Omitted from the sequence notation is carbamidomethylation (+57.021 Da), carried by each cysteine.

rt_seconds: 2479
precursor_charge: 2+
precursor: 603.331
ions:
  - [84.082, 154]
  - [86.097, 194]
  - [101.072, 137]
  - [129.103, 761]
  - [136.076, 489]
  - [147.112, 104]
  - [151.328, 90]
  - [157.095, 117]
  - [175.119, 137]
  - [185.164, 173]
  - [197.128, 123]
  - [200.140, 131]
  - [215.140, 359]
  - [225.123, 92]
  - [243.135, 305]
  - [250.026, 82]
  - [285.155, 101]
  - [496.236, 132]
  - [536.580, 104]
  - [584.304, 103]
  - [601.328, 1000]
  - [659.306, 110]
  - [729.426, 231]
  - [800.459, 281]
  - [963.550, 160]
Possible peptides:
1. ELYAKPLSER (99%)
PTMs: none; Calculated monoisotopic mass: 1204.6452 Da; Matched intensity: 61%; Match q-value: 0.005
Peak labels: 175.119 (y1); 601.328 (y5); 729.426 (y6); 800.459 (y7); 243.135 (b2); 584.304 (y5-NH3); 225.123 (b2-H2O); 215.140 (a2); 200.140 (AK internal); 84.082 (imm. K-NH3); 86.097 (imm. L/I); 136.076 (imm. Y)

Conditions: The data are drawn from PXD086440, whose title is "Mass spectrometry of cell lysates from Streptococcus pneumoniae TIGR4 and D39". Organisms in this study: Streptococcus pneumoniae TIGR4 and Streptococcus pneumoniae D39. The sample: strain: D39; genotype: wild type; material: cell lysate; extract: size-exclusion fractions 4-5, >10 kDa, SDS-PAGE band. The digesting enzyme was trypsin. Spectra from Q Exactive HF.